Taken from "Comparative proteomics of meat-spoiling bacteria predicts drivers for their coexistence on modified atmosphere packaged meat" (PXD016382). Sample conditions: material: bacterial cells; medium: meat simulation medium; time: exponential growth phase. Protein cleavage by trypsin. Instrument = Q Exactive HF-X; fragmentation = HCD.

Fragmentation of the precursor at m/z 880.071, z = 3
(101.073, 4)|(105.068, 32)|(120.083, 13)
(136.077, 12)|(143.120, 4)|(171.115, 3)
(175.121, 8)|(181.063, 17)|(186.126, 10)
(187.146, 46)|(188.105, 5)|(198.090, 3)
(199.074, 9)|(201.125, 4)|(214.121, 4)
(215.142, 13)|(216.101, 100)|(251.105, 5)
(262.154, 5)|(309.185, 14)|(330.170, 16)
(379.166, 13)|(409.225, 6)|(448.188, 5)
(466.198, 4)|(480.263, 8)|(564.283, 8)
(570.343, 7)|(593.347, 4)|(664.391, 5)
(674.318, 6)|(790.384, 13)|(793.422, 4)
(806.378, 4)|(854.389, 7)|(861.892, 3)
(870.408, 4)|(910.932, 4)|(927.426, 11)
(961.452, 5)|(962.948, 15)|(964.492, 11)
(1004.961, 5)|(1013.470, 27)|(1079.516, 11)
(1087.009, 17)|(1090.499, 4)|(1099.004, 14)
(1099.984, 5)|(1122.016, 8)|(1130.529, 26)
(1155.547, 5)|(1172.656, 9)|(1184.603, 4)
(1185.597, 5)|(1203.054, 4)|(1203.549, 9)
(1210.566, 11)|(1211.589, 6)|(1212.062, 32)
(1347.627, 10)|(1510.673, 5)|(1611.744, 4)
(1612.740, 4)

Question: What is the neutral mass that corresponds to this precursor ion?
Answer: Neutral mass = 3 × (m/z − 1.00728) = 2637.191 Da.

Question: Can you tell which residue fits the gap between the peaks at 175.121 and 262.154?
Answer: Observed difference: 87.033. Matching residue: serine (S). Residue mass: 87.032.

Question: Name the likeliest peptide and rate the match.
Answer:
1) SQYSFTANQTYHMDGNEALAFSR, probability 0.99

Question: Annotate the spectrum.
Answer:
216.101  b2
1212.062  y21++
1013.470  y18++
1130.529  y20++
1087.009  y19++
962.948  y17++
379.166  b3
120.083  immonium F
136.077  immonium Y
964.492  y9
1079.516  y10
1210.566  y11
927.426  y16++
1347.627  y12
1203.549  y21-NH3++
199.074  b2-NH3
480.263  y4
175.121  y1
1122.016  y20-NH3++
409.225  y3
674.318  y12++
664.391  y6
1004.961  y18-NH3++
448.188  b4-H2O
251.105  internal YS
262.154  y2
188.105  a2
101.073  immonium Q
1203.054  y21-H2O++
806.378  y14++
1612.740  y14 iso1
466.198  b4
870.408  y15++
1611.744  y14
593.347  y5
861.892  y15-NH3++
198.090  b2-H2O

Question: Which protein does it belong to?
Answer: LCP family protein (KII88_01235, A0AB35FXX9, Leuconostoc gelidum), residues 198 to 220 (not unique: other genes encoding it, 1).

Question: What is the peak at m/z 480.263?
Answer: m/z 480.263: y4, the last 4 residues (AFSR), charge 1+.

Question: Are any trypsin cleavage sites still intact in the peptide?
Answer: None.

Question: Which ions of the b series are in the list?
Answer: b2, b3 and b4.